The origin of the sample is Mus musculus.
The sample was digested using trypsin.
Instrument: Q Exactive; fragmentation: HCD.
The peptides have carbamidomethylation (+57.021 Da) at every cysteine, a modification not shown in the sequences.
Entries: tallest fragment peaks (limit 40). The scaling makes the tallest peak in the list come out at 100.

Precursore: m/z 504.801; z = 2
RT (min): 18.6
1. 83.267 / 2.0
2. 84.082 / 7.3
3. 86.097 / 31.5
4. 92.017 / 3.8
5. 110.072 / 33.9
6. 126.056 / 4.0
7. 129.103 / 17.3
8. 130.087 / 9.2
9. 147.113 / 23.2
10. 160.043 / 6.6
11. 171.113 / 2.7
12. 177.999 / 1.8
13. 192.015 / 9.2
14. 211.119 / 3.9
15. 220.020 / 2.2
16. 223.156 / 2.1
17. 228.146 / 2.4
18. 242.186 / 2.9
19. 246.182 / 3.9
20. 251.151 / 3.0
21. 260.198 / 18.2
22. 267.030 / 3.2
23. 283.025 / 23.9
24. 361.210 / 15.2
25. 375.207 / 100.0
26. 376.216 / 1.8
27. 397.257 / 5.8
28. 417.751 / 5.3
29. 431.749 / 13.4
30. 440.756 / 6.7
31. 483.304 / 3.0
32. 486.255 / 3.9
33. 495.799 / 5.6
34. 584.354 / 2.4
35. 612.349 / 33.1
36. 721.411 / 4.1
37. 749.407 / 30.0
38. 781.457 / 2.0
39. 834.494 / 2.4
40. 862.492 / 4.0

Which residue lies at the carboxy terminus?
Lysine [K].

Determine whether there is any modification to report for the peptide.
No reportable modification.

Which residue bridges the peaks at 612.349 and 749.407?
The residue mass of histidine (H) is 137.059, which matches the gap of 137.058.

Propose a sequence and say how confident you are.
ARAAIEHIK
Match confidence: high

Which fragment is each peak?
84.082 imm. K-NH3
86.097 imm. L/I
110.072 imm. H
129.103 y1-H2O
130.087 y1-NH3
147.113 y1
211.119 b2-NH3
223.156 HI-CO internal
228.146 b2
242.186 y2-H2O
251.151 HI internal
260.198 y2
375.207 b7++
397.257 y3
431.749 b8++
483.304 b5
495.799 parent-H2O++
584.354 a6
612.349 b6
721.411 a7
749.407 b7
781.457 y7
834.494 a8
862.492 b8

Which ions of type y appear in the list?
y1, y2, y3 and y7.